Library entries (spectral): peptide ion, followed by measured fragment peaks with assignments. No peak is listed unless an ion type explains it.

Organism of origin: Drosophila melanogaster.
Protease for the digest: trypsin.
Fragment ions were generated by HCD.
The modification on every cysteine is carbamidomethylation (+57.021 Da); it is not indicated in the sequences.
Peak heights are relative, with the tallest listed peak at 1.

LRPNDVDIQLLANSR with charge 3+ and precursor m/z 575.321
101.072;0.15 <Imm-Q>,
158.093;0.08 <y1-NH3>,
175.120;0.55 <y1>,
253.167;0.12 <b2-NH3>,
359.169;0.09 <y3-NH3>,
376.194;0.10 <y3>,
447.231;0.41 <y4>,
560.317;0.55 <y5>,
596.318;0.24 <b5>,
673.401;0.55 <y6>,
784.435;0.11 <y7-NH3>,
801.462;0.29 <y7>,
810.414;1.00 <b7>,
923.498;0.15 <b8>,
1051.558;0.28 <b9>
Confidence in the match: 99%

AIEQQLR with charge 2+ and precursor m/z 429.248
101.072;0.04 <Imm-Q>,
102.056;0.05 <Imm-E>,
112.088;0.02 <Imm-R-NH3>,
157.134;0.98 <a2>,
158.093;0.04 <y1-NH3>,
175.120;0.34 <y1>,
185.129;0.23 <b2>,
215.140;0.05 <int. IE-CO>,
240.099;0.08 <int. EQ-H2O>,
243.135;0.05 <int. IE>,
258.109;0.04 <int. EQ>,
271.178;0.02 <y2-NH3>,
288.204;0.09 <y2>,
399.237;0.04 <y3-NH3>,
416.263;0.12 <y3>,
527.297;0.04 <y4-NH3>,
544.322;0.28 <y4>,
655.354;0.11 <y5-H2O>,
656.341;0.09 <y5-NH3>,
673.365;1.00 <y5>
Confidence in the match: 99%

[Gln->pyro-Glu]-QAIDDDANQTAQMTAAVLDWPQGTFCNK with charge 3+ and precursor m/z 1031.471
104.053;0.08 <Imm-M>,
120.082;0.07 <Imm-F>,
129.103;0.05 <y1-H2O>,
143.118;0.05 <int. AV-CO>,
147.114;0.05 <y1>,
159.092;0.30 <Imm-W>,
171.113;0.07 <int. AV>,
185.129;0.06 <int. AI>,
200.104;0.05 <int. AQ>,
226.120;0.10 <int. PQ>,
229.119;0.10 <int. ID>,
231.063;0.05 <int. DD>,
243.110;0.05 <int. NQ>,
244.130;0.07 <y2-NH3>,
261.157;0.09 <y2>,
268.166;0.14 <a3>,
283.142;0.05 <int. PQG>,
296.162;0.18 <b3>,
328.188;0.06 <int. VLD>,
343.199;0.06 <int. TAAV>,
344.146;0.05 <int. IDD>,
346.089;0.22 <int. DDD>,
384.191;0.06 <int. PQGT>,
411.190;0.11 <b4>,
417.126;0.05 <int. DDDA>,
421.189;0.15 <y3>,
459.174;0.06 <int. IDDD>,
476.222;0.09 <y8^2>,
526.218;0.10 <b5>,
568.257;0.15 <y4>,
623.232;0.06 <b6-H2O>,
641.245;0.21 <b6>,
712.287;0.11 <b7>,
726.328;0.23 <y6>,
837.361;0.07 <y7-NH3>,
854.387;0.05 <y7>,
933.429;0.05 <y8-H2O>,
934.416;0.10 <y8-NH3>,
951.439;1.00 <y8>,
954.383;0.16 <b9>,
1037.419;0.06 <b10-H2O>,
1038.416;0.09 <b10-NH3>,
1055.431;0.07 <b10>,
1108.457;0.06 <b11-H2O>,
1137.518;0.36 <y9>,
1252.546;0.34 <y10>,
1365.634;0.27 <y11>,
1464.693;0.06 <y12>,
1465.685;0.07 <y12+i>,
1535.733;0.07 <y13>
Confidence in the match: 99%

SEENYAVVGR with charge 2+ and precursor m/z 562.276
102.056;0.18 <Imm-E>,
136.076;0.37 <Imm-Y>,
175.120;0.49 <y1>,
189.088;0.60 <a2>,
217.083;0.60 <b2>,
232.141;0.24 <y2>,
331.210;0.34 <y3>,
346.126;0.09 <b3>,
430.279;0.37 <y4>,
501.316;1.00 <y5>,
623.232;0.10 <b5>,
664.381;0.31 <y6>,
778.422;0.52 <y7>,
890.446;0.15 <y8-NH3>,
907.466;0.53 <y8>
Confidence in the match: 99%

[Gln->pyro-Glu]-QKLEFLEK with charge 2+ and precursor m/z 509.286
102.056;0.06 <Imm-E>,
120.082;0.19 <Imm-F>,
129.103;1.00 <y1-H2O>,
130.087;0.30 <y1-NH3>,
147.113;0.42 <y1>,
222.125;0.15 <b2-H2O>,
223.109;0.06 <b2-NH3>,
240.135;0.40 <b2>,
243.135;0.10 <int. LE>,
258.146;0.27 <y2-H2O>,
261.160;0.06 <int. FL>,
276.157;0.21 <y2>,
277.119;0.04 <int. EF>,
325.225;0.06 <a3>,
335.209;0.23 <b3-H2O>,
353.220;0.28 <b3>,
372.196;0.04 <int. LEF-H2O>,
389.241;0.17 <y3>,
390.205;0.17 <int. LEF>,
454.268;0.05 <a4>,
464.252;0.05 <b4-H2O>,
482.263;0.11 <b4>,
536.312;0.25 <y4>,
601.335;0.05 <a5>,
629.331;0.11 <b5>,
647.344;0.10 <y5-H2O>,
665.351;0.33 <y5>,
742.415;0.08 <b6>,
778.438;0.34 <y6>
Confidence in the match: 99%